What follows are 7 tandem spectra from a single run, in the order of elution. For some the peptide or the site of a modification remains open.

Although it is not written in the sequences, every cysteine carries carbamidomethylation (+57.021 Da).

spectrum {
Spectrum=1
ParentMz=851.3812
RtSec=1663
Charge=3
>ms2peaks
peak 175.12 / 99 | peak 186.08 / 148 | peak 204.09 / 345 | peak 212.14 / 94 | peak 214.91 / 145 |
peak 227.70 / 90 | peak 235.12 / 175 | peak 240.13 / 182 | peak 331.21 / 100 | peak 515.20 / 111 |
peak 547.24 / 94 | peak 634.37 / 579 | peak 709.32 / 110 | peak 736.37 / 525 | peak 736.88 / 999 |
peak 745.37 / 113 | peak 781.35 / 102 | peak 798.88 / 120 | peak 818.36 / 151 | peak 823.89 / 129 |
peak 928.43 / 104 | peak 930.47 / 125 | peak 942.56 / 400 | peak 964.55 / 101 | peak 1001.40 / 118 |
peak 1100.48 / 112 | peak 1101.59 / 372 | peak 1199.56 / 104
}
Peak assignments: -
Ranking: no peptide assigned

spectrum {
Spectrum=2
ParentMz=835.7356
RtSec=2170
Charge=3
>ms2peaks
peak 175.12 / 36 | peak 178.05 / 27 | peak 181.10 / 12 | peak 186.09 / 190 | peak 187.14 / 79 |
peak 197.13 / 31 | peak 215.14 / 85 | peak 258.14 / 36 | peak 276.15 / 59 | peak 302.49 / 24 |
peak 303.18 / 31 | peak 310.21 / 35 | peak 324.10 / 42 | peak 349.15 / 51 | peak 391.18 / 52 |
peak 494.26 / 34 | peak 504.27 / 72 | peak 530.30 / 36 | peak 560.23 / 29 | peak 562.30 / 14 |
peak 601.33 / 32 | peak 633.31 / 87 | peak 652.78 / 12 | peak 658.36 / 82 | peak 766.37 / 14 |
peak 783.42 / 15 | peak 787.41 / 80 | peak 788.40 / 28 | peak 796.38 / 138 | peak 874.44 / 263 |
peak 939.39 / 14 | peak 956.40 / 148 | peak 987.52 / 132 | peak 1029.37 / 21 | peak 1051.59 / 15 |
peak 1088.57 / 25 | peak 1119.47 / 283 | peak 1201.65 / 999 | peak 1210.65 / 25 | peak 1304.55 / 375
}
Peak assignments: -
Ranking: unidentified

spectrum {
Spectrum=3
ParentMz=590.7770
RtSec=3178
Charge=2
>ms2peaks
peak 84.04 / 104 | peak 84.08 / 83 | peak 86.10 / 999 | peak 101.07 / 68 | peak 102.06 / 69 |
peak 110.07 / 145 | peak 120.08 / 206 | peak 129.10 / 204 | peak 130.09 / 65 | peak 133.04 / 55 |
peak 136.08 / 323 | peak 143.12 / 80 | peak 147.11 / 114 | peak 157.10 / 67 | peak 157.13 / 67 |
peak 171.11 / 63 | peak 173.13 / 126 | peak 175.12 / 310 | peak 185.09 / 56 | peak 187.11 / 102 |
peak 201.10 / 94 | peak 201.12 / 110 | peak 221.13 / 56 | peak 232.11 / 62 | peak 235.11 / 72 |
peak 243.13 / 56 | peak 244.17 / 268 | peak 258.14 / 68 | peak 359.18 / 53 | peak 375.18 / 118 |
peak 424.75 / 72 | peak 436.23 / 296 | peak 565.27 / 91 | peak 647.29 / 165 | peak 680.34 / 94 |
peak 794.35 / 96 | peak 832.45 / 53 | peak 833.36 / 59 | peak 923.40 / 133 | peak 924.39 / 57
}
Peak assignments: 175.12 (y1 +R); 923.40 (y8); 258.14 (b2 +KE); 84.04 (imm(E-H2O)); 84.08 (imm(K-NH3)); 102.06 (imm(E)); 133.04 (imm(C(cam)))
Ranking:
* KEM[Oxidation]TAACTPR (confidence 40%)

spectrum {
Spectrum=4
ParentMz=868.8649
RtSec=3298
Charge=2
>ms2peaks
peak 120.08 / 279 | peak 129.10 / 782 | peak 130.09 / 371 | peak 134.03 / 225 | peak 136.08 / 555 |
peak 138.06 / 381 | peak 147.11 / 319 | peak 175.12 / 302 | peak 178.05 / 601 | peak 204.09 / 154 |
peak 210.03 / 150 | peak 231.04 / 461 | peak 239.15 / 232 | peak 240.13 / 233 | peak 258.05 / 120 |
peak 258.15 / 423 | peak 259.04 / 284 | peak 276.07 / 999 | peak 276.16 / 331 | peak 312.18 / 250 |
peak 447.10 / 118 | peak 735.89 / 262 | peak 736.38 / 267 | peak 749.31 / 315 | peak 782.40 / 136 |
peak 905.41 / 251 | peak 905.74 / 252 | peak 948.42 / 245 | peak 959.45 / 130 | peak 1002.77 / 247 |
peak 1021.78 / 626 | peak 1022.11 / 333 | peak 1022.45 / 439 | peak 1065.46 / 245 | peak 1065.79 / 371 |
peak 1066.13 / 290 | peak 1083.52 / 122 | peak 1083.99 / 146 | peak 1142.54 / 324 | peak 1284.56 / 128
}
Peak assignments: -
Ranking: no confident match

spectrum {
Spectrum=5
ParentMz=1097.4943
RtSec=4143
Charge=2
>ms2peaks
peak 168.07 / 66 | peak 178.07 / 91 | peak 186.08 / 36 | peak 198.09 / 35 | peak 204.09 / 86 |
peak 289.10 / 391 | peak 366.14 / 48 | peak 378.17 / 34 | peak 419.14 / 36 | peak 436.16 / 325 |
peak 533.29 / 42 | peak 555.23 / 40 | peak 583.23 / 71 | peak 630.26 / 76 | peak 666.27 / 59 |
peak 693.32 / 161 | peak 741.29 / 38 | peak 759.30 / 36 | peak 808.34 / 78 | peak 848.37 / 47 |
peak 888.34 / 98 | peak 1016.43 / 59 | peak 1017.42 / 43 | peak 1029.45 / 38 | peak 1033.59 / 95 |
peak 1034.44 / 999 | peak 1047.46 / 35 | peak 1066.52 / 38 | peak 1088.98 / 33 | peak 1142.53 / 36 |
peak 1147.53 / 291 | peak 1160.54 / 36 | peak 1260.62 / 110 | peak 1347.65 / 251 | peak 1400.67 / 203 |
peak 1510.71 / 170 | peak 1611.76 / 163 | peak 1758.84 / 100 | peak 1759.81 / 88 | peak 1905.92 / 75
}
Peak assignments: 533.29 (y4); 693.32 (y5 +C); 808.34 (y6 +D); 1034.44 (y8 +PE); 1147.53 (y9 +L); 1260.62 (y10 +L); 1347.65 (y11 +S); 1510.71 (y12 +Y); 1611.76 (y13 +T); 1758.84 (y14 +F); 1905.92 (y15 +F); 289.10 (b2 +CQ); 436.16 (b3 +F); 583.23 (b4 +F); 1047.46 (b8); 1160.54 (b9 +L); 1016.43 (y8-H2O); 1017.42 (y8-NH3); 419.14 (b3-NH3); 666.27 (b5-H2O); 1029.45 (b8-H2O); 1142.53 (b9-H2O); 555.23 (a4); 1088.98 (parent-NH3²⁺); 630.26 (internal-PEDCK); 759.30 (internal-PEDCKE)
Ranking:
* CQFFTYSLLPEDCKEEK (confidence 99%)
Bonds covered: 11 of 16 | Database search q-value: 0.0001

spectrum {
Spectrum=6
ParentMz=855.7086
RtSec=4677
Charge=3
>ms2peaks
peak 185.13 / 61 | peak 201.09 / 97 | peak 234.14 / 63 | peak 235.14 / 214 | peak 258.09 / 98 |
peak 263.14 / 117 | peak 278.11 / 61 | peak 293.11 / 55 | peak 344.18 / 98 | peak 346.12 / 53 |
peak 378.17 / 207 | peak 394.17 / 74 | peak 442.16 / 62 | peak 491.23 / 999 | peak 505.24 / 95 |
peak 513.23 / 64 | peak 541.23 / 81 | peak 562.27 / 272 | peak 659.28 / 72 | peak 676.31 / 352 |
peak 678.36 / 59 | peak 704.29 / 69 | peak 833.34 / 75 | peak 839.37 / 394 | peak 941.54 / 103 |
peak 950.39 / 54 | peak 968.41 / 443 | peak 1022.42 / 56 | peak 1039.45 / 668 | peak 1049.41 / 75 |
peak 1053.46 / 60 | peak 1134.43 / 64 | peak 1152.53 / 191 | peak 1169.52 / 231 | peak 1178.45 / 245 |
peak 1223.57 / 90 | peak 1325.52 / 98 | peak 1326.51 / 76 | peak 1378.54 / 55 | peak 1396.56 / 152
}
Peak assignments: -
Ranking: no peptide assigned

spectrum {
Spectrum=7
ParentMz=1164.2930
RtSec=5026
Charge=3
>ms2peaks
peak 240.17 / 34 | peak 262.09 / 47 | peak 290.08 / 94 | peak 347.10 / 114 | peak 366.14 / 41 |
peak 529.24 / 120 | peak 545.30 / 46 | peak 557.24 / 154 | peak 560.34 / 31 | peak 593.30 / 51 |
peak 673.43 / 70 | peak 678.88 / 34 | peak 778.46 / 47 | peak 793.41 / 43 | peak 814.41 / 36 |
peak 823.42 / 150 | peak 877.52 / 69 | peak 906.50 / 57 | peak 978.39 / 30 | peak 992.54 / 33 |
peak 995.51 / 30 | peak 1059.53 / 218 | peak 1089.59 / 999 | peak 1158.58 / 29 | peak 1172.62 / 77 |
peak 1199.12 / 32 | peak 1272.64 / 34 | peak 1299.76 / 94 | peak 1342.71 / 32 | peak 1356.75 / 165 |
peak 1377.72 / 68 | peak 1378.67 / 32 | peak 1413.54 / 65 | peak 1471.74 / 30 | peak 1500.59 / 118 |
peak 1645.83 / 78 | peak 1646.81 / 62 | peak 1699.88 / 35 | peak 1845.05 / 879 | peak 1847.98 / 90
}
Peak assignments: -
Ranking: not identified

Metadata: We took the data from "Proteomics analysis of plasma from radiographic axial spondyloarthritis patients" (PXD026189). organism=Homo sapiens. Plasma depleted of six abundant proteins (Hu6 affinity cartridge), short SDS-PAGE migration, single band excised, trypsin digestion, label-free LC-MS/MS on Q Exactive HF. Recorded for this sample: material: depleted plasma; treatment: adalimumab; clinical group: axial spondyloarthritis, non-responder. The digestion used trypsin. Instrument used: Q Exactive HF.